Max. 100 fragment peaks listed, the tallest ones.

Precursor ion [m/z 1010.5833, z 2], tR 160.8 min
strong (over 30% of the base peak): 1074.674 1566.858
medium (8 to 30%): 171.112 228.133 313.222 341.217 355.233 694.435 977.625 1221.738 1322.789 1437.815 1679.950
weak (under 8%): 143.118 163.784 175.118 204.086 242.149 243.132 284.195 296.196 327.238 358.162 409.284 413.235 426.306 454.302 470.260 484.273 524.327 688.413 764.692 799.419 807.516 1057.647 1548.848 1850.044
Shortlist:
  VAGLLEDTFPGLLGLHVLR - 99%
Formula: C94H154N24O25 | Theoretical neutral mass: 2019.1517 Da | Precursor error: +0.2 ppm | Share of listed intensity explained: 95%
Peak assignments:
- 175.12: y1
- 524.33: y4
- 694.44: y6
- 807.52: y7
- 977.63: y9
- 1074.67: y10
- 1221.74: y11
- 1322.79: y12
- 1437.82: y13
- 1566.86: y14
- 1679.95: y15
- 1850.04: y17
- 171.11: b2
- 228.13: b3
- 341.22: b4
- 454.30: b5
- 799.42: b8
- 1057.65: y10-NH3
- 1548.85: y14-H2O
- 143.12: a2
- 313.22: a4
- 426.31: a5
- 242.15: internal AGL
- 243.13: internal LE
- 284.20: internal GLL
- 355.23: internal AGLL
- 358.16: internal LED
- 413.24: internal GLLE

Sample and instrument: The digesting enzyme was trypsin. Tandem mass spectra were obtained on Q Exactive Plus.